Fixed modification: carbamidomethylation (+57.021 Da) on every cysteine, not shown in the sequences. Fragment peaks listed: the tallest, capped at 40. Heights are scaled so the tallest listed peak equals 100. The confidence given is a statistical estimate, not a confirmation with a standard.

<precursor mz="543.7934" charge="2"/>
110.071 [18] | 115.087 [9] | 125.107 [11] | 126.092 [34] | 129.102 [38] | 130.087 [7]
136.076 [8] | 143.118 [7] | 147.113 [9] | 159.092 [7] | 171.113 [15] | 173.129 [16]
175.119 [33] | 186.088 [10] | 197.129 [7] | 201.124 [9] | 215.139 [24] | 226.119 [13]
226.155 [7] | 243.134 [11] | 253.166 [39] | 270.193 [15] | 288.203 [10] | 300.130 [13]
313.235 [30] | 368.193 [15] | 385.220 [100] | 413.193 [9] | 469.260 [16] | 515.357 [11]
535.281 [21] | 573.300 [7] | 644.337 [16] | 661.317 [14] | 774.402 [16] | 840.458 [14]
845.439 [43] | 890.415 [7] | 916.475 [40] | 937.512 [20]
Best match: [Acetyl]-KAALEEVER
Estimated confidence: 90%
Modified residues: acetylation on the N-terminus; Molecular formula: C46H79N13O17; Monoisotopic mass: 1085.5717 Da; Precursor mass error: +0.5 ppm; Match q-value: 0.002; Protein's organism: Homo sapiens; Measured neutral mass: 1085.572 Da; Residues whose order the peaks leave open: E5-E8
Assignments: a1 (143.12), b1 (171.11), y1 (175.12), y3-H2O (385.22), prec-NH3^2 (535.28), y5 (661.32), y6 (774.40), y7 (845.44), y8 (916.48)

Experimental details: The sample was prepared from Homo sapiens. The study asks how the expression level of the dominant keratin 14 R125P mutation, which causes epidermolysis bullosa simplex, reshapes the adhesome and matrisome. Integrin adhesion complexes were isolated from isogenic human keratinocyte lines expressing defined ratios of wild-type and mutant K14 and quantified by label-free spectral-count proteomics. Experimental condition: material: integrin adhesion complexes from keratinocytes; time: 72 h culture; extract: DTBP-crosslinked integrin adhesion complex isolation, in-gel trypsin digestion. Enzyme used for proteolysis: trypsin. MS used: Q Exactive HF.